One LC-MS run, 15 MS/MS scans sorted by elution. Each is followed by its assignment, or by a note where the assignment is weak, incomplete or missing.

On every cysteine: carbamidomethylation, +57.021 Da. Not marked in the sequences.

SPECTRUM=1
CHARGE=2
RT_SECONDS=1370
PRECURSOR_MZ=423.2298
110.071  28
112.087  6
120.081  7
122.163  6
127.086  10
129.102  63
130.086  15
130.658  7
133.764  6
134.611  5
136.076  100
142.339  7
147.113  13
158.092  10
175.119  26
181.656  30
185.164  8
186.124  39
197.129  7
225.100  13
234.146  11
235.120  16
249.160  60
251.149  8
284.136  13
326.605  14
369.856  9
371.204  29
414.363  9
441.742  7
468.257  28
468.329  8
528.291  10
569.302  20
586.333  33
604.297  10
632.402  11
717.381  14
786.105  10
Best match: YLTPHSK, probability 0.90
Backbone bonds with an ion: 5 of 6
Annotated peaks: 136.08 immonium Y, 129.10 y1-H2O, 249.16 a2, 371.20 y3, 110.07 immonium H, 468.26 y4, 569.30 y5, 235.12 internal PH, 130.09 y1-NH3, 147.11 y1, 225.10 internal HS, 234.15 y2

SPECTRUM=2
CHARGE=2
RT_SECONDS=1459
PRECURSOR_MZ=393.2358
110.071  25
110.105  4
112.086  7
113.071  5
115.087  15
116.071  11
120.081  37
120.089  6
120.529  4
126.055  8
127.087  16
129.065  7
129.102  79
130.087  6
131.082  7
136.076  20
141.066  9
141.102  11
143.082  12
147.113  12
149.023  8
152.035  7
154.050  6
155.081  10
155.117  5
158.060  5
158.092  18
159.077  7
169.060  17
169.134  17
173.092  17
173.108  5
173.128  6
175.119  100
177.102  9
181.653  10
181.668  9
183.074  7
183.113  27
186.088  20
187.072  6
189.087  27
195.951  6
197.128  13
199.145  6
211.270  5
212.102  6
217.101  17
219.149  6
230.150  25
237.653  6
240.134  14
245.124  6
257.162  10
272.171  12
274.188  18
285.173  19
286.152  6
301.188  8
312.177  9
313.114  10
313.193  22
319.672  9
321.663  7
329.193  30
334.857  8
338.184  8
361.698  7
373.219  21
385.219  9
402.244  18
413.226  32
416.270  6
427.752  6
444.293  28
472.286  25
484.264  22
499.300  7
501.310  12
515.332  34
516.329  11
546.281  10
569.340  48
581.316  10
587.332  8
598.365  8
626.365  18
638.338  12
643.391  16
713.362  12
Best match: no confident match

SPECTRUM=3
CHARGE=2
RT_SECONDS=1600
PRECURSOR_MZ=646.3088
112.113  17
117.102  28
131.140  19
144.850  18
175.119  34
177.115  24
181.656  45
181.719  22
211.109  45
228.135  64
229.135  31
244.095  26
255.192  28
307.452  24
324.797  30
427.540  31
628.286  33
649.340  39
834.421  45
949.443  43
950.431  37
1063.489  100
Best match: unassigned

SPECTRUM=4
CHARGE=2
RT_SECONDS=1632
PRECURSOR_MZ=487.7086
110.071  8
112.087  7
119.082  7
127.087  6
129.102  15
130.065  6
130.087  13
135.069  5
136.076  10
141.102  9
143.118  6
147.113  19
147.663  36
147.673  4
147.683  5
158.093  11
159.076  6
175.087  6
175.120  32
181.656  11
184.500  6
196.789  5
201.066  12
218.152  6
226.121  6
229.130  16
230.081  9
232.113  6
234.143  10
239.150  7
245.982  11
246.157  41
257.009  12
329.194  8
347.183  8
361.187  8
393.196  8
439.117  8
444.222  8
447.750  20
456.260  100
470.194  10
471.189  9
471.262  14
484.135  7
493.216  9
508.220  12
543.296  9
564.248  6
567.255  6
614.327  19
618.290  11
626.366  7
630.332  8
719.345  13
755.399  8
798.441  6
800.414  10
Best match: no reliable match

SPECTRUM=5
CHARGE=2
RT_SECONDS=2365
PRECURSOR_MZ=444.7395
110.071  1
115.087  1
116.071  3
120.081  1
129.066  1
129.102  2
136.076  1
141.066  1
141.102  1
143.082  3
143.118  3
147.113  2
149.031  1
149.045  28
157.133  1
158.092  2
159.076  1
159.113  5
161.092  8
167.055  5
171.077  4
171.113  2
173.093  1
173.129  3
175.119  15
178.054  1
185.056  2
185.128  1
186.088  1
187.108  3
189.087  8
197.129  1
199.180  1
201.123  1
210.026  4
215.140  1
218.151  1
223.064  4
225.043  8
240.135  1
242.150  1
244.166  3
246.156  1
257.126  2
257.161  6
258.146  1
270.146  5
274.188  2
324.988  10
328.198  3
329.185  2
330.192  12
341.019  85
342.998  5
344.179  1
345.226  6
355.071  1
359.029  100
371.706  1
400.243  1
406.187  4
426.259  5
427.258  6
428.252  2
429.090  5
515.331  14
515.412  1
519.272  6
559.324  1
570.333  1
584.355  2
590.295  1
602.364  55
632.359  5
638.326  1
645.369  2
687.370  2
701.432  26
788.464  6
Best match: AGQLICAR, probability 0.85
Backbone bonds with an ion: 6 of 7
Annotated peaks: 175.12 y1, 519.27 y4, 632.36 y5, 406.19 y3, 158.09 y1-NH3, 257.13 b3, 129.07 b2, 246.16 y2
Likely co-fragmented peptide: TSVSAVAVR, charge 2, m/z 445.26; its peaks: 189.09 b2, 274.19 y2, 345.23 y3, 515.33 y5, 602.36 y6, 701.43 y7, 788.46 y8

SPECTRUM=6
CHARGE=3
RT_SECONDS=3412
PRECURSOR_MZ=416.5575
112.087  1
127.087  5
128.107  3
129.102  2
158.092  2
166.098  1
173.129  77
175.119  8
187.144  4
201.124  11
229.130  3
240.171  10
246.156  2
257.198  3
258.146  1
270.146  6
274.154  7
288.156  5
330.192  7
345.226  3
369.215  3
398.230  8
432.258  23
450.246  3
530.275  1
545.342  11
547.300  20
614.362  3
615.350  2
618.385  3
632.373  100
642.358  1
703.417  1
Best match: not identified

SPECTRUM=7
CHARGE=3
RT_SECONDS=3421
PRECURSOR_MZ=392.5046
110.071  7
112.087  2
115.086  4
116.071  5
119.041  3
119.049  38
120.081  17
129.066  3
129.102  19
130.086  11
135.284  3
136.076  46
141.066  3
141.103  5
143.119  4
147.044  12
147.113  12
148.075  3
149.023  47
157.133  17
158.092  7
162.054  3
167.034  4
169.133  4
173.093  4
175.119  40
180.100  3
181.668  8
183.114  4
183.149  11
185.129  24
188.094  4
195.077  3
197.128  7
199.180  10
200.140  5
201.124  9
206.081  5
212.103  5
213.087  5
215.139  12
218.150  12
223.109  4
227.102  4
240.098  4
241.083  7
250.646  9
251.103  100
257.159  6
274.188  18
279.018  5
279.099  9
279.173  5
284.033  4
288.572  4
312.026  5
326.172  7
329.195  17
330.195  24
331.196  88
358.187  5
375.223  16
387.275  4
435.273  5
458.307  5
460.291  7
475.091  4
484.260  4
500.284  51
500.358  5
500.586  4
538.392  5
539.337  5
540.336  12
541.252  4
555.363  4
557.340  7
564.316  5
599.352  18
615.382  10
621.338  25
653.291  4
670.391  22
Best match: unknown

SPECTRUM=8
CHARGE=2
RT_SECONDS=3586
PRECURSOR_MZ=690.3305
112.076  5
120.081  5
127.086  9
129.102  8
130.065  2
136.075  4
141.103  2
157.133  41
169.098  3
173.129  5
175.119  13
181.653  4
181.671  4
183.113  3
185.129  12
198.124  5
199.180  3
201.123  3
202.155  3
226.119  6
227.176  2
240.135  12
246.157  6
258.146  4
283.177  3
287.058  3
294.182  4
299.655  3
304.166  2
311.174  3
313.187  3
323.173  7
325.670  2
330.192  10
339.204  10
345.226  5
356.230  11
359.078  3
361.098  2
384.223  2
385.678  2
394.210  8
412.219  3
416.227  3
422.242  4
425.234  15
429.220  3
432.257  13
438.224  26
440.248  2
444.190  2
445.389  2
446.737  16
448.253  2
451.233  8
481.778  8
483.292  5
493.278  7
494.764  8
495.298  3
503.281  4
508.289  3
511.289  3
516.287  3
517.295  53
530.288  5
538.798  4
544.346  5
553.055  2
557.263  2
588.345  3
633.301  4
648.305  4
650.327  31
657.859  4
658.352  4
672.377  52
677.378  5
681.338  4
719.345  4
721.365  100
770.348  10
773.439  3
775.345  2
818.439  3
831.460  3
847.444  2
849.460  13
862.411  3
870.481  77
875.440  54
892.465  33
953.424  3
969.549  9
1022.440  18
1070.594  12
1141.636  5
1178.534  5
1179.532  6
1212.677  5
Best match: not identified
Some peaks fit a peptide that may have been co-isolated: APAATVPAAAAAAATR, charge 2, m/z 690.89; its peaks: 169.10 b2, 175.12 y1, 240.14 b3, 311.17 b4, 412.22 b5, 511.29 b6, 870.48 y10, 969.55 y11, 1070.59 y12, 1141.64 y13, 1212.68 y14

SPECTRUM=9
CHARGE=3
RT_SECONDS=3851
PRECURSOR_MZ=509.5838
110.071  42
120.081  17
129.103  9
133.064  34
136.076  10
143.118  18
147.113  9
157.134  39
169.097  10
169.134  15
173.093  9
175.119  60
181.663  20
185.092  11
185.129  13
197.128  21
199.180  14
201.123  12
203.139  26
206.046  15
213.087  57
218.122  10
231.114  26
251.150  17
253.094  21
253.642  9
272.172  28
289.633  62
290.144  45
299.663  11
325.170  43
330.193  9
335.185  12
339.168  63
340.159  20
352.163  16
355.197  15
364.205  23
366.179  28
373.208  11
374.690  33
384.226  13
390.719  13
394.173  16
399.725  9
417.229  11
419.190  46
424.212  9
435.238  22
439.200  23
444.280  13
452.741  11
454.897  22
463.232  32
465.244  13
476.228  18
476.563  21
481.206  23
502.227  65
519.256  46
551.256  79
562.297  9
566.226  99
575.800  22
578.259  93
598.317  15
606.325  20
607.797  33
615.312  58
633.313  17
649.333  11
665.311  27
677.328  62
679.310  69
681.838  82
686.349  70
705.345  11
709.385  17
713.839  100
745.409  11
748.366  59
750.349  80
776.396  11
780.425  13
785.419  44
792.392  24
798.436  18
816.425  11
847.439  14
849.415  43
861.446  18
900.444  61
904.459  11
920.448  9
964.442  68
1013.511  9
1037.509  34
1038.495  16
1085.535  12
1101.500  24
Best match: none found
Some peaks fit a peptide that may have been co-isolated: VPDIHDVALM[Oxidation]EDR, charge 3, m/z 509.25; its peaks: 175.12 y1, 197.13 b2, 290.14 y2, 419.19 y3, 562.30 b5, 566.23 y4, 677.33 b6, 679.31 y5, 750.35 y6, 776.40 b7, 849.42 y7, 964.44 y8, 1101.50 y9

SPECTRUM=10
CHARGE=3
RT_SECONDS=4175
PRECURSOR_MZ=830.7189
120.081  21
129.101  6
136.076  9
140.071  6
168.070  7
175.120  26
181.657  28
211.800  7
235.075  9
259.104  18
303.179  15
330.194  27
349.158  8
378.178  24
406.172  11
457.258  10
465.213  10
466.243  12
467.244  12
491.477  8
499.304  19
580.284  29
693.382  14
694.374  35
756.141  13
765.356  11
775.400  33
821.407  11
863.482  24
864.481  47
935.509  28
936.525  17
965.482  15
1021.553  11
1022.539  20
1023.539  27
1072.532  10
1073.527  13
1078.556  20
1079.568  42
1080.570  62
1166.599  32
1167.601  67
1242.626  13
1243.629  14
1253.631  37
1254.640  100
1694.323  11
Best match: unknown

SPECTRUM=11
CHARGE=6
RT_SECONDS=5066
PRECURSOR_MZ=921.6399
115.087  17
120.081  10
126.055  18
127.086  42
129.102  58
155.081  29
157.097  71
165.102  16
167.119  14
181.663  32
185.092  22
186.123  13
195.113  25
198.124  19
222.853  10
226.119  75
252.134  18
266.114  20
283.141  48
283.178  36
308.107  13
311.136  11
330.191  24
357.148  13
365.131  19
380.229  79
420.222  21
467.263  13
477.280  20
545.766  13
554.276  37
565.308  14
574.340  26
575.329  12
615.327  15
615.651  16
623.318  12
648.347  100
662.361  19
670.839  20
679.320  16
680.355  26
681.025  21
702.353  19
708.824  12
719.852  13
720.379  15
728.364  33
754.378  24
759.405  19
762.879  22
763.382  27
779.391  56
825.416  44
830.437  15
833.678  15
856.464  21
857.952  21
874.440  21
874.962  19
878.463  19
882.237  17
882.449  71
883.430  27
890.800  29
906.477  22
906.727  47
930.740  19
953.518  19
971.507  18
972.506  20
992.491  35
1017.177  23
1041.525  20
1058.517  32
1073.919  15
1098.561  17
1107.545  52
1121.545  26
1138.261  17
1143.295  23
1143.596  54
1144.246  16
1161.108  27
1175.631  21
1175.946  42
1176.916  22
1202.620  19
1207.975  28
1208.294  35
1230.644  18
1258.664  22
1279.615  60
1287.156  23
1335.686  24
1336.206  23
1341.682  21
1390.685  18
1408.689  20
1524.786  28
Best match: no reliable match

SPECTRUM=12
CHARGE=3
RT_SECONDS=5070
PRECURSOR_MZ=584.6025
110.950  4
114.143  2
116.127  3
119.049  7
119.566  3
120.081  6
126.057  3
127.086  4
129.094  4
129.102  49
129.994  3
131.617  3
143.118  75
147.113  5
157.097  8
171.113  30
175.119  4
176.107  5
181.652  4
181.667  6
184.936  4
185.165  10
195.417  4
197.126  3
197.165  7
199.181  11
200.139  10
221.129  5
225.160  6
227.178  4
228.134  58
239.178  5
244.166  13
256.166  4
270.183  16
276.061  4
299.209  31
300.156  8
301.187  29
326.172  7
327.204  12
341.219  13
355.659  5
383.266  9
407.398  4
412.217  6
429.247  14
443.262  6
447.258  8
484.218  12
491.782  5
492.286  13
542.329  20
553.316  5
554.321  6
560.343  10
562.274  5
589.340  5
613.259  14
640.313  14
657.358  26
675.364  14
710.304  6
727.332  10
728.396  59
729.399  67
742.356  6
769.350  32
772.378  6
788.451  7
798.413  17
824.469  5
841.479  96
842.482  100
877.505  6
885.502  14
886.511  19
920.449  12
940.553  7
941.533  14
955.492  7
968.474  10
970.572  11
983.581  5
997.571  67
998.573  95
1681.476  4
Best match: none found
Some peaks fit a peptide that may have been co-isolated: AVGVLADLQGPK, charge 2, m/z 584.34; its peaks: 147.11 y1, 171.11 b2, 228.13 b3, 244.17 y2, 301.19 y3, 327.20 b4, 429.25 y4, 542.33 y5, 657.36 y6, 728.40 y7, 841.48 y8, 940.55 y9, 997.57 y10

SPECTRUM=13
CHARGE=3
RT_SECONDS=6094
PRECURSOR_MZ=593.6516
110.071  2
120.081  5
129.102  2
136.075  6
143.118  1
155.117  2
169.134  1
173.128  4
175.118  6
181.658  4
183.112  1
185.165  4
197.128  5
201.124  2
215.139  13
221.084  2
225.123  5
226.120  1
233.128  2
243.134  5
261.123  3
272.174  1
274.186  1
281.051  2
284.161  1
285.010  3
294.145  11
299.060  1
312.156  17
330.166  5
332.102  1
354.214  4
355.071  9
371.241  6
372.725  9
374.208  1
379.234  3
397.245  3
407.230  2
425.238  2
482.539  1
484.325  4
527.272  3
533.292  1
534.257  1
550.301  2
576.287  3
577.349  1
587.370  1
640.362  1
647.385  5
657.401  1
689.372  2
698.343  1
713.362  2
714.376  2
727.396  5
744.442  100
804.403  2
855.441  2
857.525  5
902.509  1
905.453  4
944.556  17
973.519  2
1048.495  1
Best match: none found
Some peaks fit a peptide that may have been co-isolated: ELSIPYLPVR, charge 2, m/z 593.85; its peaks: 175.12 y1, 243.13 b2, 274.19 y2, 330.17 b3, 371.24 y3, 484.33 y4, 647.39 y5, 744.44 y6, 857.53 y7, 944.56 y8

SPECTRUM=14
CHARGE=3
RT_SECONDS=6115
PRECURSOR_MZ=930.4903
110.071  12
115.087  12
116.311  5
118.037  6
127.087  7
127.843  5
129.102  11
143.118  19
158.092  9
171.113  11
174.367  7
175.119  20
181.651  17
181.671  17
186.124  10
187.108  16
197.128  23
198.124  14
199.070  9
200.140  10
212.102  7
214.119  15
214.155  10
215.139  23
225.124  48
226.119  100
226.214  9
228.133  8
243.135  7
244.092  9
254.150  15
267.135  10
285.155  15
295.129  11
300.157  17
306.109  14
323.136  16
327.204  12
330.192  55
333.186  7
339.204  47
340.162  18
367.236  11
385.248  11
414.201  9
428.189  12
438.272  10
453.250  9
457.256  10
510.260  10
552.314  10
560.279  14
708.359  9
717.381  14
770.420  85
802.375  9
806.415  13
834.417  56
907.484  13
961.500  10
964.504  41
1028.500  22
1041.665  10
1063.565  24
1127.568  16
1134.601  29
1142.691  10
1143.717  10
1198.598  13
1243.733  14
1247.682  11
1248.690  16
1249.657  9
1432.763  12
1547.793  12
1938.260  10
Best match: no reliable match
Some peaks fit a peptide that may have been co-isolated: ELGLNPQIVNVNGGAIAVGHPLGM[Oxidation]SGTR, charge 3, m/z 929.82; its peaks: 175.12 y1, 243.14 b2, 300.16 b3, 333.19 y3, 834.42 y8, 1028.50 y10, 1127.57 y11, 1198.60 y12

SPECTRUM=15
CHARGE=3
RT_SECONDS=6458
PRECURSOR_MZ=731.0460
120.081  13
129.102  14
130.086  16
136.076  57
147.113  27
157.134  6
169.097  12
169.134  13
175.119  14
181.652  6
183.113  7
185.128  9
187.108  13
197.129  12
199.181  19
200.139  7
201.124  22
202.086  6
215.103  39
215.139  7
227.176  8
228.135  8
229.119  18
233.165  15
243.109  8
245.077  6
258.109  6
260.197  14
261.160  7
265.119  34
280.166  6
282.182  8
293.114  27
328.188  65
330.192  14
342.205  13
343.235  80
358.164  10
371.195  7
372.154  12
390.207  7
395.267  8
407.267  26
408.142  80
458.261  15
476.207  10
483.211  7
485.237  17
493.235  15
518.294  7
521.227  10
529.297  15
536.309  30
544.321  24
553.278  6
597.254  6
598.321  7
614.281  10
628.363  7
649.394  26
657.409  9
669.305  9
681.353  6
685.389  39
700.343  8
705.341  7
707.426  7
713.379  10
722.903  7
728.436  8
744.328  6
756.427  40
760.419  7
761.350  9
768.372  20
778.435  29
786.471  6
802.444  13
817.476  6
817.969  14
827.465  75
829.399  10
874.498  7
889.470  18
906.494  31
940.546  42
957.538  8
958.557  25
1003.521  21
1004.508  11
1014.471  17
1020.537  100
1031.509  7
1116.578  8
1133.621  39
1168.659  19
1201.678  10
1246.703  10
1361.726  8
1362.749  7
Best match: no peptide assigned
Some peaks fit a peptide that may have been co-isolated: VDLLNQEIEFLK, charge 2, m/z 730.90; its peaks: 147.11 y1, 215.10 b2, 260.20 y2, 328.19 b3, 407.27 y3, 536.31 y4, 649.39 y5, 778.44 y6, 906.49 y7, 1020.54 y8, 1133.62 y9, 1246.70 y10, 1361.73 y11

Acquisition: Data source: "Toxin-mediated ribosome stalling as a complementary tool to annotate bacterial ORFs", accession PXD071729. The sample analysed here came from Mycobacterium tuberculosis H37Rv. Peptides were produced with trypsin as the protease. Mass spectrometer: Orbitrap Eclipse.